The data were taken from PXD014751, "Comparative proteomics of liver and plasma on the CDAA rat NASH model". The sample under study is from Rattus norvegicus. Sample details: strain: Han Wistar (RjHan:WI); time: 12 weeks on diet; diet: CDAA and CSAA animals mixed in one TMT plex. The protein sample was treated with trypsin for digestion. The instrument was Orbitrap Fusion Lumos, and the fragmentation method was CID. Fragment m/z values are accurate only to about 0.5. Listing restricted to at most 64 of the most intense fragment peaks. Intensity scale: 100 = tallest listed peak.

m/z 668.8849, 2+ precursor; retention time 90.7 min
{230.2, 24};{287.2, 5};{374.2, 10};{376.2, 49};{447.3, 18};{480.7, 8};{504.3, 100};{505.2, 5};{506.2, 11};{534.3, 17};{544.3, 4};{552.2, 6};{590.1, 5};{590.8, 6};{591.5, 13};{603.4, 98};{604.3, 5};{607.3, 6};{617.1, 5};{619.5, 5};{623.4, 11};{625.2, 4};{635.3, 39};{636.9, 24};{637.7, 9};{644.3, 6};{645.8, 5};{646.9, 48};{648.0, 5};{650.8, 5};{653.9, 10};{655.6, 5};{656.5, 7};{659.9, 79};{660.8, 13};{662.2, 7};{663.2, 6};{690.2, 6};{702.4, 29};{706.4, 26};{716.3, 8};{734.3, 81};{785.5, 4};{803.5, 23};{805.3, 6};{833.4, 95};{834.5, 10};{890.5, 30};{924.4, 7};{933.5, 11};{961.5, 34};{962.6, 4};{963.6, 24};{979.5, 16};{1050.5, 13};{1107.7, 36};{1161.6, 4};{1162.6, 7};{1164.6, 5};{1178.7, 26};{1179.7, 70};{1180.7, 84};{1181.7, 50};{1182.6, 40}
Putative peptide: (tmt)-GSC(cam)TVVGAK(tmt)
Confidence in the match: 99%
Formula: C51[13C]8H103N13[15N]2O17S; Calculated monoisotopic mass: 1335.7586 Da; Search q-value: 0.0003; Taxon: Rattus norvegicus; Peptide ends: one end was not made by the enzyme
Fragment annotation: b1 at 287.2, b2 at 374.2, y1 at 376.2, y2 at 447.3, y3 at 504.3, y3 isotope at 505.2, a3 at 506.2, b3 at 534.3, y4 at 603.4, y4 isotope at 604.3, a4 at 607.3, b4 at 635.3, precursor-H2O++ at 659.9, y5 at 702.4, a5 at 706.4, b5-H2O at 716.3, b5 at 734.3, y6-H2O at 785.5, y6 at 803.5, a6 at 805.3, b6 at 833.4, b6 isotope at 834.5, b7 at 890.5, a8 at 933.5, b8 at 961.5, b8 isotope at 962.6, y7 at 963.6, y8 at 1050.5